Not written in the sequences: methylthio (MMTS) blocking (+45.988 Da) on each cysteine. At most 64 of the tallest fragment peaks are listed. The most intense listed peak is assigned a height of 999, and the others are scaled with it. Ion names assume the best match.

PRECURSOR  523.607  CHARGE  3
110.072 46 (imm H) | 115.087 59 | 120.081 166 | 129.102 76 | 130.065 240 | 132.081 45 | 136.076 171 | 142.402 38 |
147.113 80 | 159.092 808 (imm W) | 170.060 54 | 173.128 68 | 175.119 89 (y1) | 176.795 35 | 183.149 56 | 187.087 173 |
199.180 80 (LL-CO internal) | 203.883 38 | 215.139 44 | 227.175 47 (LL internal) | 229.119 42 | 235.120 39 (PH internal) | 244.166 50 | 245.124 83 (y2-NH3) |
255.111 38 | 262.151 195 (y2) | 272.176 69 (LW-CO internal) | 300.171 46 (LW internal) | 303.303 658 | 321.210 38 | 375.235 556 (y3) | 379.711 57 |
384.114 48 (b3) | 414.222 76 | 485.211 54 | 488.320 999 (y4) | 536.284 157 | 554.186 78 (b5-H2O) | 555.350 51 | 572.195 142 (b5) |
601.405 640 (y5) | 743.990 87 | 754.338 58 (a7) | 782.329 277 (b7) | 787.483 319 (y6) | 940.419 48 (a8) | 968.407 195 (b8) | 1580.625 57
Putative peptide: CPHSTPLWLLLSR
Assignment confidence: 0.99
Elemental formula: C71H113N19O17S2 | Share of listed intensity explained: 64% | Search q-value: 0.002 | Source protein: Pre-mRNA-processing factor 6 (Prpf6, Q91YR7) | Location: 739-751 | Residues the ladder does not order: C1-H3, S4-T5, P6-L7

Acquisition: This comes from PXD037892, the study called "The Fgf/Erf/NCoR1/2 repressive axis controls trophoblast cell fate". Organism: Mus musculus. Conditions of this sample: strain: TSGFP trophoblast stem cell line; material: trophoblast stem cells; genotype: Tbl1x-3xFlag overexpression; treatment: PD0325901; dose: 3 µM; extract: anti-FLAG co-immunoprecipitation of nuclear extract, on-bead digest; method: Q Exactive HF. Cleavage enzyme: trypsin. The peptide ions were fragmented by HCD.